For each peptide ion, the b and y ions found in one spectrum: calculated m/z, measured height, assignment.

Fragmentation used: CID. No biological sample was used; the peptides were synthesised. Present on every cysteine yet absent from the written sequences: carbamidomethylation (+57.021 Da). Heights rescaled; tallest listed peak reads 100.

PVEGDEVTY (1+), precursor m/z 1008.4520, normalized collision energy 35
326.171 = 12.00 [b3+], 383.193 = 11.00 [b4+], 498.219 = 64.01 [b5+], 626.267 = 2.00 [y5+], 627.262 = 48.00 [b6+], 683.288 = 4.00 [y6+], 726.330 = 100.00 [b7+], 812.331 = 12.00 [y7+],
827.378 = 70.02 [b8+]

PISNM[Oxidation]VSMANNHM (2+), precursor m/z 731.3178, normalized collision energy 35
211.144 = 4.76 [b2+], 287.117 = 11.90 [y2+], 298.176 = 9.52 [b3+], 359.144 = 2.38 [y6++], 401.160 = 9.52 [y3+], 402.660 = 4.76 [y7++], 412.219 = 11.90 [b4+], 452.194 = 7.14 [y8++],
515.203 = 33.33 [y4+], 525.712 = 7.14 [y9++], 559.254 = 30.96 [b5+], 582.733 = 50.00 [y10++], 586.240 = 42.85 [y5+], 626.249 = 73.83 [y11++], 656.792 = 95.21 [b12++], 658.323 = 33.33 [b6+],
682.791 = 19.04 [y12++], 717.281 = 33.33 [y6+], 745.355 = 4.76 [b7+], 804.313 = 100.00 [y7+], 876.395 = 19.04 [b8+], 903.381 = 83.35 [y8+], 947.432 = 11.90 [b9+], 1050.417 = 11.90 [y9+],
1061.475 = 11.90 [b10+], 1164.459 = 19.04 [y10+], 1175.518 = 14.28 [b11+], 1251.491 = 71.44 [y11+]

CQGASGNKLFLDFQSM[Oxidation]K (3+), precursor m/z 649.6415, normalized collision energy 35
289.096 = 9.00 [b2+], 294.148 = 2.00 [y2+], 328.657 = 1.00 [y5++], 346.118 = 4.00 [b3+], 381.180 = 5.00 [y3+], 417.155 = 5.00 [b4+], 442.713 = 3.00 [y7++], 458.719 = 4.00 [b9++],
504.187 = 2.00 [b5+], 509.239 = 6.00 [y4+], 516.247 = 5.00 [y8++], 532.253 = 5.00 [b10++], 561.209 = 2.00 [b6+], 572.789 = 3.00 [y9++], 588.795 = 5.00 [b11++], 636.836 = 3.00 [y10++],
656.307 = 9.00 [y5+], 675.252 = 2.00 [b7+], 693.858 = 1.00 [y11++], 719.843 = 2.00 [b13++], 722.369 = 10.00 [y12++], 765.885 = 28.00 [y13++], 771.334 = 25.00 [y6+], 783.872 = 2.00 [b14++],
801.403 = 10.00 [y14++], 803.346 = 6.00 [b8+], 827.388 = 2.00 [b15++], 829.914 = 100.00 [y15++], 884.418 = 20.00 [y7+], 893.943 = 2.00 [y16++], 900.906 = 4.00 [b16++], 916.431 = 7.00 [b9+],
1031.487 = 14.00 [y8+], 1063.499 = 2.00 [b10+], 1144.571 = 3.00 [y9+]

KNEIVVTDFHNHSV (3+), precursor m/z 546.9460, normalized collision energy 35
186.598 = 1.41 [b3++], 205.118 = 8.45 [y2+], 243.145 = 4.23 [b2+], 297.143 = 4.23 [y5++], 342.177 = 5.63 [y3+], 370.677 = 39.43 [y6++], 372.188 = 4.23 [b3+], 428.191 = 5.63 [y7++],
450.245 = 2.82 [b8++], 456.220 = 15.49 [y4+], 478.715 = 39.43 [y8++], 485.272 = 8.45 [b4+], 523.779 = 7.04 [b9++], 528.249 = 38.04 [y9++], 577.783 = 11.27 [y10++], 584.340 = 16.91 [b5+],
592.309 = 8.45 [b10++], 593.279 = 9.86 [y5+], 634.325 = 12.67 [y11++], 649.330 = 8.45 [b11++], 683.409 = 18.31 [b6+], 698.846 = 22.53 [y12++], 717.860 = 22.53 [b12++], 740.347 = 11.27 [y6+],
755.868 = 100.00 [y13++], 761.376 = 25.34 [b13++], 784.456 = 2.82 [b7+], 855.374 = 8.45 [y7+], 899.483 = 21.13 [b8+], 956.422 = 11.27 [y8+], 1046.552 = 2.82 [b9+], 1055.490 = 8.45 [y9+],
1154.559 = 4.23 [y10+]

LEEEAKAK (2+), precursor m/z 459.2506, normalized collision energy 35
147.113 = 4.00 [y1+], 218.150 = 5.00 [y2+], 243.134 = 40.99 [b2+], 273.666 = 2.00 [y5++], 338.187 = 10.00 [y6++], 346.245 = 3.00 [y3+], 372.177 = 8.00 [b3+], 402.709 = 13.00 [y7++],
417.282 = 13.00 [y4+], 501.219 = 3.00 [b4+], 546.325 = 20.00 [y5+], 572.256 = 4.00 [b5+], 675.367 = 100.00 [y6+], 700.351 = 4.00 [b6+], 771.388 = 9.00 [b7+], 804.410 = 11.00 [y7+]

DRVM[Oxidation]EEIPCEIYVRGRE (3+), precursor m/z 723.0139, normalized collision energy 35
446.754 = 44.43 [y7++], 639.817 = 22.22 [y10++], 696.359 = 100.00 [y11++], 760.880 = 33.33 [y12++], 776.324 = 22.22 [b6+], 825.879 = 33.33 [b13++], 889.408 = 33.33 [b7+]

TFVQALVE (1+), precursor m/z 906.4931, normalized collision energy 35
476.250 = 2.00 [b4+], 547.287 = 6.00 [b5+], 559.309 = 5.00 [y5+], 658.377 = 4.00 [y6+], 660.372 = 37.01 [b6+], 759.440 = 100.00 [b7+], 805.445 = 1.00 [y7+]

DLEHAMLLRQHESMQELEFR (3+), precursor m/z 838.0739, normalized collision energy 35
322.187 = 24.00 [y2+], 451.230 = 4.00 [y3+], 495.220 = 10.00 [b4+], 520.247 = 1.00 [y8++], 540.287 = 4.00 [b9++], 564.314 = 10.00 [y4+], 566.257 = 15.00 [b5+], 584.769 = 2.00 [y9++],
604.316 = 5.00 [b10++], 653.298 = 7.00 [y10++], 672.846 = 9.00 [b11++], 693.357 = 7.00 [y5+], 697.297 = 11.00 [b6+], 717.328 = 3.00 [y11++], 737.367 = 30.00 [b12++], 780.883 = 9.00 [b13++],
795.378 = 36.01 [y12++], 810.381 = 17.00 [b7+], 821.415 = 13.00 [y6+], 846.403 = 3.00 [b14++], 851.920 = 22.00 [y13++], 908.462 = 32.01 [y14++], 910.433 = 9.00 [b15++], 923.466 = 9.00 [b8+],
952.456 = 9.00 [y7+], 973.982 = 91.02 [y15++], 974.954 = 36.01 [b16++], 1009.501 = 100.00 [y16++], 1031.496 = 9.00 [b17++], 1039.488 = 31.01 [y8+], 1078.030 = 25.00 [y17++], 1079.567 = 6.00 [b9+],
1096.017 = 52.00 [b18++], 1142.552 = 32.01 [y18++], 1168.530 = 16.00 [y9+], 1169.551 = 11.00 [b19++], 1207.625 = 7.00 [b10+], 1305.589 = 2.00 [y10+], 1344.684 = 2.00 [b11+], 1433.648 = 2.00 [y11+]

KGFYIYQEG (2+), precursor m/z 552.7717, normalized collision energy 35
205.082 = 6.00 [y2+], 248.631 = 2.00 [b4++], 333.192 = 7.00 [b3+], 386.705 = 3.00 [b6++], 450.734 = 17.00 [b7++], 496.255 = 37.01 [b4+], 515.256 = 100.00 [b8++], 609.340 = 50.00 [b5+],
772.403 = 24.00 [b6+], 900.461 = 47.00 [b7+], 919.420 = 4.00 [y7+]

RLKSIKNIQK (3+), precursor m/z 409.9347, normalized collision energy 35
147.113 = 12.00 [y1+], 199.647 = 1.00 [b3++], 243.163 = 2.00 [b4++], 270.192 = 5.00 [b2+], 275.171 = 3.00 [y2+], 299.705 = 3.00 [b5++], 315.700 = 7.00 [y5++], 363.753 = 29.00 [b6++],
372.242 = 7.00 [y6++], 388.255 = 6.00 [y3+], 398.287 = 73.00 [b3+], 415.758 = 2.00 [y7++], 420.774 = 3.00 [b7++], 477.316 = 23.00 [b8++], 479.806 = 3.00 [y8++], 485.319 = 6.00 [b4+],
502.298 = 24.00 [y4+], 536.348 = 1.00 [y9++], 541.346 = 100.00 [b9++], 598.404 = 17.00 [b5+], 630.393 = 10.00 [y5+], 726.498 = 5.00 [b6+], 743.477 = 4.00 [y6+], 840.541 = 2.00 [b7+],
953.625 = 1.00 [b8+]

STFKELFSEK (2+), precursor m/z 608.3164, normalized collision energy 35
189.087 = 3.00 [b2+], 276.155 = 20.00 [y2+], 336.155 = 1.00 [b3+], 363.187 = 26.00 [y3+], 440.742 = 13.00 [y7++], 464.250 = 3.00 [b4+], 510.256 = 31.01 [y4+], 514.277 = 89.99 [y8++],
535.264 = 2.00 [b9++], 564.800 = 25.00 [y9++], 593.293 = 18.99 [b5+], 623.340 = 33.01 [y5+], 706.377 = 13.00 [b6+], 752.383 = 100.00 [y6+], 853.445 = 12.00 [b7+], 880.477 = 45.00 [y7+],
940.477 = 5.00 [b8+], 1027.546 = 28.00 [y8+], 1069.520 = 11.00 [b9+]

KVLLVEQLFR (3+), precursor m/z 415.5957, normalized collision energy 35
175.119 = 12.00 [y1+], 218.139 = 8.00 [y3++], 227.673 = 2.00 [b4++], 228.171 = 3.00 [b2+], 277.207 = 22.00 [b5++], 282.169 = 31.01 [y4++], 322.187 = 96.00 [y2+], 341.255 = 58.01 [b3+],
346.690 = 38.99 [y5++], 396.224 = 26.00 [y6++], 405.758 = 45.00 [b7++], 435.271 = 85.99 [y3+], 452.766 = 18.01 [y7++], 454.339 = 85.01 [b4+], 462.300 = 62.99 [b8++], 509.308 = 6.00 [y8++],
535.834 = 5.00 [b9++], 553.407 = 100.00 [b5+], 558.842 = 5.00 [y9++], 563.330 = 79.98 [y4+], 682.450 = 28.00 [b6+], 692.373 = 18.99 [y5+], 810.508 = 13.00 [b7+]

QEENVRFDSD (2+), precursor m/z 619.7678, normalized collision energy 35
221.077 = 7.04 [y2+], 258.108 = 2.82 [b2+], 336.104 = 1.41 [y3+], 369.674 = 2.82 [y6++], 378.685 = 2.82 [b6++], 387.151 = 2.82 [b3+], 426.696 = 7.04 [y7++], 483.172 = 14.09 [y4+],
491.217 = 8.45 [y8++], 501.194 = 28.17 [b4+], 509.733 = 12.67 [b8++], 553.249 = 5.63 [b9++], 555.739 = 100.00 [y9++], 600.262 = 7.04 [b5+], 639.273 = 52.10 [y5+], 738.342 = 12.67 [y6+],
756.363 = 7.04 [b6+], 852.385 = 9.86 [y7+], 903.432 = 1.41 [b7+], 981.427 = 12.67 [y8+], 1018.459 = 4.23 [b8+], 1110.470 = 2.82 [y9+]

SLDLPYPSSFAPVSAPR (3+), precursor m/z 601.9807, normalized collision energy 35
175.119 = 1.14 [y1+], 201.123 = 18.18 [b2+], 265.158 = 1.14 [y5++], 272.172 = 3.41 [y2+], 313.685 = 57.96 [y6++], 316.150 = 26.15 [b3+], 343.209 = 5.68 [y3+], 349.203 = 9.09 [y7++],
422.737 = 4.54 [y8++], 429.234 = 23.86 [b4+], 430.241 = 30.69 [y4+], 466.253 = 5.68 [y9++], 509.769 = 11.36 [y10++], 526.287 = 10.23 [b5+], 529.309 = 14.77 [y5+], 558.296 = 38.65 [y11++],
626.362 = 60.21 [y6+], 639.828 = 4.54 [y12++], 688.354 = 64.79 [y13++], 689.350 = 37.50 [b6+], 697.399 = 6.82 [y7+], 744.896 = 6.82 [y14++], 786.403 = 14.77 [b7+], 802.409 = 100.00 [y15++],
844.468 = 4.54 [y8+], 858.951 = 2.27 [y16++], 873.435 = 1.14 [b8+], 960.467 = 4.54 [b9+], 1018.532 = 2.27 [y10+], 1107.536 = 1.14 [b10+], 1178.573 = 9.09 [b11+]